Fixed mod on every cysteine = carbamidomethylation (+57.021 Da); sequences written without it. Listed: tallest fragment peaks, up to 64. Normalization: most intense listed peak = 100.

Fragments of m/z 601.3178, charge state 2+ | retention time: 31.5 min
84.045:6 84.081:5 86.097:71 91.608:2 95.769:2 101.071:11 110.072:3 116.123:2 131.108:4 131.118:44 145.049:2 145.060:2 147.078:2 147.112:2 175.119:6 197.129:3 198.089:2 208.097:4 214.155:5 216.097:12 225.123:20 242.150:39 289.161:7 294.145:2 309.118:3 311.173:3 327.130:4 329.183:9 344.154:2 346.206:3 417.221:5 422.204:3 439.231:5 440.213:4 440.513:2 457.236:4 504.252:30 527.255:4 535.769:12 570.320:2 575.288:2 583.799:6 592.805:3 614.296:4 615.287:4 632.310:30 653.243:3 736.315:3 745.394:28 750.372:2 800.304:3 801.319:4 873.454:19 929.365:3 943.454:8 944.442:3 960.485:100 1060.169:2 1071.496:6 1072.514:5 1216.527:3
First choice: LQSQLQSQNR
Match probability: 0.99
Modified residues: none | Precursor mass error: -0.0 ppm | Matched intensity: 76% | Bonds covered: 8 of 9 | Species: Drosophila melanogaster | Precursor neutral mass: 1200.621 Da | Order not shown by the fragments: L1-Q2
Marked peaks:
ion	m/z
imm Q-NH3	84.045
imm L/I	86.097
imm Q	101.071
y1+	175.119
internal QS-H2O	198.089
a2+	214.155
internal QS	216.097
b2-NH3+	225.123
b2+	242.150
y2+	289.161
b3-H2O+	311.173
b3+	329.183
internal QSQ	344.154
y3+	417.221
b4-H2O+	439.231
b4-NH3+	440.213
b4+	457.236
y4+	504.252
y9-H2O++	535.769
b5+	570.320
parent-NH3++	592.805
y5-H2O+	614.296
y5-NH3+	615.287
y5+	632.310
y6+	745.394
y7+	873.454
y8-NH3+	943.454
y8+	960.485

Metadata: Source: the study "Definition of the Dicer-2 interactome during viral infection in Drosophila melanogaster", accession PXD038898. The sample comes from Drosophila melanogaster. Sample conditions: material: whole adult flies; extract: anti-GFP immunoprecipitate. The protein sample was treated with trypsin for digestion. Mass spectrometer: Q Exactive.